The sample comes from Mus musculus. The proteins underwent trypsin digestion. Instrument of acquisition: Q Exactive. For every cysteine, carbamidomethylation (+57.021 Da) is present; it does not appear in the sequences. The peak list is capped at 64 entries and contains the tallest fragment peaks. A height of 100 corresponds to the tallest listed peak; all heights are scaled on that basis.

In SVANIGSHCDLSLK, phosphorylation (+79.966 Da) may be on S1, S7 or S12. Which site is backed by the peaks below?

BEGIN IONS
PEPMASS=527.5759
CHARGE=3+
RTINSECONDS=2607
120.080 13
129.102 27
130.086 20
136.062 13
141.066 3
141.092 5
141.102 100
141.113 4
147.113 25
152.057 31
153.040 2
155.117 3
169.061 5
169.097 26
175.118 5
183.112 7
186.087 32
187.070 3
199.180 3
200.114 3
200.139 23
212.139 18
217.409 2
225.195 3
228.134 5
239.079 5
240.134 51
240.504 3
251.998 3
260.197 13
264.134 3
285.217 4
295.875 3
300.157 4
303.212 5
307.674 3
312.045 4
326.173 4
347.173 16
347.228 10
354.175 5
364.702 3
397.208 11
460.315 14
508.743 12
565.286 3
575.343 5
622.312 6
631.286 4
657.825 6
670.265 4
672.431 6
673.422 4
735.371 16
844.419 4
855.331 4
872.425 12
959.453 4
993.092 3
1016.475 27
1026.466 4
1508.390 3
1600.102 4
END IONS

The modification is located at S1, i.e. S[Phospho]VANIGSHCDLSLK. The signal assigned to y9^2 at 508.743, y11^2 at 622.312 and y9 at 1016.475 is compatible with S1 and not with S7. ion(s): y4 at 460.315, y6 at 735.371 and y9 at 1016.475 | fits: S1 | does not fit: S12.

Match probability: 99%
Peak labels:
129.102: y1-18
130.086: y1-17
147.113: y1
169.097: b2-98
239.079: a2
240.134: b3-98
260.197: y2
347.228: y3
354.175: b4-98
460.315: y4
508.743: y9^2
565.286: y10^2
575.343: y5
622.312: y11^2
657.825: y12^2
735.371: y6
872.425: y7
959.453: y8
1016.475: y9